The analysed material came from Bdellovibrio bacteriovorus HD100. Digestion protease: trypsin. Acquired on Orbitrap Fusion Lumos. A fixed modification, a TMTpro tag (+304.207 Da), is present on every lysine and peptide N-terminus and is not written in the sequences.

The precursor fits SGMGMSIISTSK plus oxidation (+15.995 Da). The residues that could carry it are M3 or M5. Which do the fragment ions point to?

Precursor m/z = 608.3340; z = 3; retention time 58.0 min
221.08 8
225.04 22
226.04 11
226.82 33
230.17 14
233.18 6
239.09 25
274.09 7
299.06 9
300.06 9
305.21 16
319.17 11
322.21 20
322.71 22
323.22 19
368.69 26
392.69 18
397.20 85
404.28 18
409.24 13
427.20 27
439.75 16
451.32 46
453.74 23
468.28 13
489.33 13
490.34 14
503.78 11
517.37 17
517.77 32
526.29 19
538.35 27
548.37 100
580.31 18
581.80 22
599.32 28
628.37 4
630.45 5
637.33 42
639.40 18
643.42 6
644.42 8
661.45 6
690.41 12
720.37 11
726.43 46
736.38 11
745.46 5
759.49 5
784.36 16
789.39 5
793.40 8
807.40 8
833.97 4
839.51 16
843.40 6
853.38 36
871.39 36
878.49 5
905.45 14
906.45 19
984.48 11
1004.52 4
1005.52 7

Site assignment: M5 (SGMGM[+15.9949]SIISTSK). Take b3 at 580.31 and b4 at 637.33: this evidence fits M5 and not M3.

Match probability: 99%
Interpreted peaks: 451.32 is y1 | 538.35 is y2 | 639.40 is y3 | 726.43 is y4 | 839.51 is y5 | 580.31 is b3 | 637.33 is b4 | 784.36 is b5 | 871.39 is b6 | 984.48 is b7 | 720.37 is b5-CH4SO | 807.40 is b6-CH4SO | 853.38 is b6-H2O | 843.40 is a6 | 305.21 is intact tag